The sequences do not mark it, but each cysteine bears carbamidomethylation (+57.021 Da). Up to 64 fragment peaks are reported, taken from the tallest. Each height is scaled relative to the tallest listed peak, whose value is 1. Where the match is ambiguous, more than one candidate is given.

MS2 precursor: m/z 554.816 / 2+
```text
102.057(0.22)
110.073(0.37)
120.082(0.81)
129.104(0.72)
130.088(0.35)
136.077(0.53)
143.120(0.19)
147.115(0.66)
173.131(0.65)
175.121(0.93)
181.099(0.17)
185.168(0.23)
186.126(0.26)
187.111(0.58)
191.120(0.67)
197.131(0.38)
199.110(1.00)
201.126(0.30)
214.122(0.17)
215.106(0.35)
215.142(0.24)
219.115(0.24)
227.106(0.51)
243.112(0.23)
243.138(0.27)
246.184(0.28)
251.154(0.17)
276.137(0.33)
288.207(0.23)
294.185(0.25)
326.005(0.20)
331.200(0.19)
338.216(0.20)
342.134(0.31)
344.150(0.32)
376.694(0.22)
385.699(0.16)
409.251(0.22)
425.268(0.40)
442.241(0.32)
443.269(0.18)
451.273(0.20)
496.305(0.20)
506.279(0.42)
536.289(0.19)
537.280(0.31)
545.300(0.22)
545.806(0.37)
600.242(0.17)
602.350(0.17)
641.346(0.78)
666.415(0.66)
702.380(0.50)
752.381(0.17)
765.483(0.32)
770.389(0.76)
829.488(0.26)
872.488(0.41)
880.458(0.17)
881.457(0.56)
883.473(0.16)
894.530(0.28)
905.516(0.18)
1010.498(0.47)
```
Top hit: N[Deamidated]VEVGIAHIR
Conf.: 95%
Modifications: deamidation on N1 | Chemical formula: C48H81N15O15 | Calculated monoisotopic mass: 1107.6037 Da | Cleavages seen: 7 of 9 | Protein's organism: Carnobacterium maltaromaticum | Measured neutral mass: 1107.617 Da
Ion assignments: 102.06 imm E, 110.07 imm H, 175.12 y1, 187.11 a2, 215.11 b2, 288.21 y2, 344.15 b3, 425.27 y3, 496.31 y4, 545.81 precursor-H2O 2+, 666.42 y6, 765.48 y7, 894.53 y8

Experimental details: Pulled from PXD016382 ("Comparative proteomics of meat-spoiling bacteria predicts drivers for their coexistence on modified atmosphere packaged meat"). Experimental condition: material: bacterial cells; medium: meat simulation medium; time: exponential growth phase. The peptides come from proteins digested with trypsin. Acquisition: HCD on Q Exactive HF-X.